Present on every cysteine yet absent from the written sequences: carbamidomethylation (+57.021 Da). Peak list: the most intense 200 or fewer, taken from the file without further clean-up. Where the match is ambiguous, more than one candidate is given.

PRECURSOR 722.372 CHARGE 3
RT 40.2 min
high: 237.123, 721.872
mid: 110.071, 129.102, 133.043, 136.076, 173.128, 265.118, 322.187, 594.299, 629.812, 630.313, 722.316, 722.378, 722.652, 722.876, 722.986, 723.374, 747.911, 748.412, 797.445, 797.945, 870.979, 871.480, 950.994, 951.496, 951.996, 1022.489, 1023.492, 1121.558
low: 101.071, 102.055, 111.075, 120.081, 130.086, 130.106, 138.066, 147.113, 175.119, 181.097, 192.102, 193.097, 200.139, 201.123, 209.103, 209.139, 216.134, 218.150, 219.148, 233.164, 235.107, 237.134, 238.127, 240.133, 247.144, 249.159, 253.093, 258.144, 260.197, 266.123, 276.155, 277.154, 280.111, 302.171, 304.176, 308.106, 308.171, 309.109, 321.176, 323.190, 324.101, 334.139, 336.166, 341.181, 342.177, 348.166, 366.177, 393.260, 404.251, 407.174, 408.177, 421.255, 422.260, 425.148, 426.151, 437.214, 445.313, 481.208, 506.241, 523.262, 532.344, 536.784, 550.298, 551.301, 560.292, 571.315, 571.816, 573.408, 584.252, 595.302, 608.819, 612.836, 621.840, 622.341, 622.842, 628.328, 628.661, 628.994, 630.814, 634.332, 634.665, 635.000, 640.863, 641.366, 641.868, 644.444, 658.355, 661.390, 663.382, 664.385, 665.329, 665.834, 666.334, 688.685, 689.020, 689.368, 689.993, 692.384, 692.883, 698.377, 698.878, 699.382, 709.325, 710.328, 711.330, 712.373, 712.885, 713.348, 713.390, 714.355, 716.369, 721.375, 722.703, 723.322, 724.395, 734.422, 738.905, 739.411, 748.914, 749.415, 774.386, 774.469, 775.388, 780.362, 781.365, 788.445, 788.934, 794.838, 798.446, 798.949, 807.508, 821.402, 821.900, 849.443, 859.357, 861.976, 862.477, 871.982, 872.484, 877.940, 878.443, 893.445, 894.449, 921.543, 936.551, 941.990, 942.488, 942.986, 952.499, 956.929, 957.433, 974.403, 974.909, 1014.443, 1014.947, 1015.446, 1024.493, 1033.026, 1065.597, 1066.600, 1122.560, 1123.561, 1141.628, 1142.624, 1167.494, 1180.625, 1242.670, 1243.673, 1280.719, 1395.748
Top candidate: TYCFVVDSKEEYAKGKIK (high, 99%)
Chemical formula: C98H153N23O30S; Monoisotopic mass: 2164.0874 Da; Explained intensity: 41%; Backbone bonds with an ion: 15 of 17; Precursor neutral mass: 2164.094 Da; Stretches of unproven order: S8-K9, G15-K16
Annotated peaks:
  102.055 immonium E
  120.081 immonium F
  129.102 y1-18
  130.086 y1-17
  130.106 y1-18+i
  133.043 immonium C(cam)
  136.076 immonium Y
  147.113 y1
  237.123 a2
  238.127 a2+i
  260.197 y2
  265.118 b2
  266.123 b2+i
  407.174 int. CFV
  408.177 int. CFV+i
  425.148 b3
  426.151 b3+i
  445.313 y4
  506.241 int. CFVV
  573.408 y5
  634.332 y16^3
  634.665 y16^3+i
  635.000 y16^3+2i
  640.863 y11^2
  641.366 y11^2+i
  641.868 y11^2+2i
  644.444 y6
  688.685 y17^3
  689.020 y17^3+i
  689.368 y12-18^2
  698.377 y12^2
  698.878 y12^2+i
  699.382 y12^2+2i
  716.369 precursor-18^3
  738.905 y13-18^2
  739.411 y13-18^2+i
  747.911 y13^2
  748.412 y13^2+i
  748.914 y13^2+2i
  749.415 y13^2+3i
  788.445 y14-18^2
  788.934 y14-17^2
  797.445 y14^2
  797.945 y14^2+i
  798.446 y14^2+2i
  798.949 y14^2+3i
  807.508 y7
  861.976 y15-18^2
  862.477 y15-18^2+i
  870.979 y15^2
  871.480 y15^2+i
  871.982 y15^2+2i
  872.484 y15^2+3i
  936.551 y8
  941.990 y16-18^2
  942.488 y16-17^2
  942.986 y16-17^2+i
  950.994 y16^2
  951.496 y16^2+i
  951.996 y16^2+2i
  952.499 y16^2+3i
  1065.597 y9
  1066.600 y9+i
  1280.719 y11
  1395.748 y12

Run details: The sample was obtained from Homo sapiens. Cleaved with trypsin. Spectra were acquired by HCD fragmentation.